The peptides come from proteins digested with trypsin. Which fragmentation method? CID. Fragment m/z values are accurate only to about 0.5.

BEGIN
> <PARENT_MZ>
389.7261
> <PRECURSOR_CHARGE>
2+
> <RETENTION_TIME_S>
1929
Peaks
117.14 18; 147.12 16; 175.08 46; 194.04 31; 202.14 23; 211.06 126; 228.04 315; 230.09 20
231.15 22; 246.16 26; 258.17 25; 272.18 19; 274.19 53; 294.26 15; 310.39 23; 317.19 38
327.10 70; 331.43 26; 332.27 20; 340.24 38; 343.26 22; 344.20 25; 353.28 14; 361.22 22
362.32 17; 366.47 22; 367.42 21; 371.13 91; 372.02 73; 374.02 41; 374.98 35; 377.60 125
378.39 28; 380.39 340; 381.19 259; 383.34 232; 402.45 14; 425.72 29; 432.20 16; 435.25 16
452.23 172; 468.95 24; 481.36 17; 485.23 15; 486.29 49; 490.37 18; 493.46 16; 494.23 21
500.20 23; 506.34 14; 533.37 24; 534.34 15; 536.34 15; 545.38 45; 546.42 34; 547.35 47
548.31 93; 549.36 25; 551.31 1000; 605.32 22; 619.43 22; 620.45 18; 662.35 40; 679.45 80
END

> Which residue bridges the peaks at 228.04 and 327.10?
Subtraction gives 99.06, which matches the residue mass of valine (V) (99.07).

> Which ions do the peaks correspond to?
{"y(1) +K": 147.12, "y(4) +ASF": 452.23, "y(5) +V": 551.31, "y(6) +Q": 679.45, "b(2) +VQ": 228.04, "b(3) +V": 327.10, "y(5)-H2O": 533.37, "y(6)-NH3": 662.35, "b(2)-NH3": 211.06, "parent-H2O(2+)": 380.39}

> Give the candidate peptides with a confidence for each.
VQVASFK
Confidence: almost certain

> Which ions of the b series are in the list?
b2 and b3.

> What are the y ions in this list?
y1, y4, y5 and y6.

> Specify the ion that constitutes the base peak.
Assignment for m/z 551.31: y(5), i.e. the last 5 residues (VASFK), charge 1+.